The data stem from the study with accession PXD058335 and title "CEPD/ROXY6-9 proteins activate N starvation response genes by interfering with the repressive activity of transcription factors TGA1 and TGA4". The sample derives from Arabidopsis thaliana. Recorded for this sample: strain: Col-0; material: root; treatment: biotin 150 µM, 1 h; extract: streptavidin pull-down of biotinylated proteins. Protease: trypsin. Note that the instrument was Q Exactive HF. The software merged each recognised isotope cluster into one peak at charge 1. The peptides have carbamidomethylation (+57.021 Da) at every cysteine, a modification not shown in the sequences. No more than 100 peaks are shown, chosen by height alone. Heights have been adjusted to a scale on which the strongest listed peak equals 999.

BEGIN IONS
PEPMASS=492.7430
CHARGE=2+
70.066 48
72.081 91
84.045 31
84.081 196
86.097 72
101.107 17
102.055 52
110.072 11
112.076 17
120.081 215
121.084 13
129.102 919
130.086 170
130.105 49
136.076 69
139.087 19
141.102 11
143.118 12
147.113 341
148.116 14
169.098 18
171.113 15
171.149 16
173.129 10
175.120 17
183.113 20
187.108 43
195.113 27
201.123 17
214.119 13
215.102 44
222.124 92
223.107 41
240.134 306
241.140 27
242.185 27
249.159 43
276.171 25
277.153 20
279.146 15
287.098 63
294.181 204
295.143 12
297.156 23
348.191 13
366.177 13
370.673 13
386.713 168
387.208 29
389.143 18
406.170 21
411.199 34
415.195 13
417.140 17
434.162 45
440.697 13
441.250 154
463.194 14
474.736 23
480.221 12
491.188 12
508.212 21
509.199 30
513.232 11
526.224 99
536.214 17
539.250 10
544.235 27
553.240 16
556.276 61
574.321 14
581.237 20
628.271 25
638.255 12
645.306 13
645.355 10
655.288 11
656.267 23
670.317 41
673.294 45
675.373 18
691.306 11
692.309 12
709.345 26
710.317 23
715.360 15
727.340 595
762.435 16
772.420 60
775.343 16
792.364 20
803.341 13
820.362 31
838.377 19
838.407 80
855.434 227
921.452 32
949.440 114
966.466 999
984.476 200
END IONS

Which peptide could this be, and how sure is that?
EKGNDFFK
Est. probability: 99%

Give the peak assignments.
y1+: 147.113
y2+: 294.181
y3+: 441.250
y4+: 556.276
y5+: 670.317
y6+: 727.340
y7+: 855.434
b5+: 544.235
b6+: 691.306
b7+: 838.377
y1-H2O+: 129.102
y1-NH3+: 130.086
y2-H2O+: 276.171
y2-NH3+: 277.153
y4-NH3+: 539.250
y6-NH3+: 710.317
y7-NH3+: 838.407
b2-H2O+: 240.134
b3-H2O+: 297.156
b4-H2O+: 411.199
b5-H2O+: 526.224
b6-H2O+: 673.294
b7-H2O+: 820.362
a1+: 102.055
prec+: 984.476
internal GND: 287.098
internal KGND: 415.195
E-H2O immonium: 84.045
K-NH3 immonium: 84.081
K immonium: 101.107
F immonium: 120.081
F immonium 13C: 121.084
y1-H2O+ 13C: 130.105
y1+ 13C: 148.116
b2-H2O+ 13C: 241.140